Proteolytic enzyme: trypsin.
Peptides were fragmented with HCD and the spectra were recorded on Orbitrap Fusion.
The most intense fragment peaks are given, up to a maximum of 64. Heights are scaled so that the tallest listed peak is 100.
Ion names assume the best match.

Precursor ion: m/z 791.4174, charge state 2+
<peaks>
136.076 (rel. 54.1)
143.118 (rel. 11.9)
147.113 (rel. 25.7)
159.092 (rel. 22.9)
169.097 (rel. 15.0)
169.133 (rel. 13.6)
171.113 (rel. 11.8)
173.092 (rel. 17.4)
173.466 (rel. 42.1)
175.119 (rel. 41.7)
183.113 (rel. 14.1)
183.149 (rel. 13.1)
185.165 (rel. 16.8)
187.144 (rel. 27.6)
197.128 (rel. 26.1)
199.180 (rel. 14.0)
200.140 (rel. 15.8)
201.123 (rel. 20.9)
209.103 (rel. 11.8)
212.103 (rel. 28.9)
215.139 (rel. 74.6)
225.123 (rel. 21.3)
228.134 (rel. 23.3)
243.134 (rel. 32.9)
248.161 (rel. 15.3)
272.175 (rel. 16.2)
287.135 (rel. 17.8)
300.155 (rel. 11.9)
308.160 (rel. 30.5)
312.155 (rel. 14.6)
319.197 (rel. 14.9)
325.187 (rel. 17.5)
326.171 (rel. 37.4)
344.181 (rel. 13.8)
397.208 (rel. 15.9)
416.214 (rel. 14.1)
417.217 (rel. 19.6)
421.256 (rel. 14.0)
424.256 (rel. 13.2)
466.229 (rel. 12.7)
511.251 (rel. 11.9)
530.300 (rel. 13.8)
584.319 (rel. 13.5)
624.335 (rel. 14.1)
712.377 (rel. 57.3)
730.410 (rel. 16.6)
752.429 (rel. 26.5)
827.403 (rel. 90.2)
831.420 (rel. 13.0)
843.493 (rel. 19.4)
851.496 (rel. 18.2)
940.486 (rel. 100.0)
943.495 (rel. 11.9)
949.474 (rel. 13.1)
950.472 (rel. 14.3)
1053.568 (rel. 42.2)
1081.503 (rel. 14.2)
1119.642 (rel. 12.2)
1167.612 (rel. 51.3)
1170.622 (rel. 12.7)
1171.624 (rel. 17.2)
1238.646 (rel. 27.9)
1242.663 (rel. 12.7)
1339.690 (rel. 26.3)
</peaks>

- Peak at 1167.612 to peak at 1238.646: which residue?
  The gap equals 71.034 and corresponds to alanine (A), which has a residue mass of 71.037.

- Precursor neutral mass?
  Neutral mass = 2 × (m/z − 1.00728) = 1580.820 Da.

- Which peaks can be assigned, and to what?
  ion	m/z
y1 +R	175.119
y3 +FV	421.256
y4 +Y	584.319
y5 +Q	712.377
y6 +D	827.403
y7 +I	940.486
y8 +L	1053.568
y9 +N	1167.612
y10 +A	1238.646
y11 +T	1339.690
b2 +EL	243.134
b3 +T	344.181
b2-H2O	225.123
b3-H2O	326.171
b4-H2O	397.208
b5-H2O	511.251
b6-H2O	624.335
a2	215.139
internal-TA	173.092
internal-NL-CO	200.140
internal-NL	228.134
internal-TAN	287.135
imm. Y	136.076

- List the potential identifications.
  ELTANLIDQYFVR [confident]

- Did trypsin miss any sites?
  No missed sites.

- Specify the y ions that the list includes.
  y1, y3, y4, y5, y6, y7, y8, y9, y10 and y11.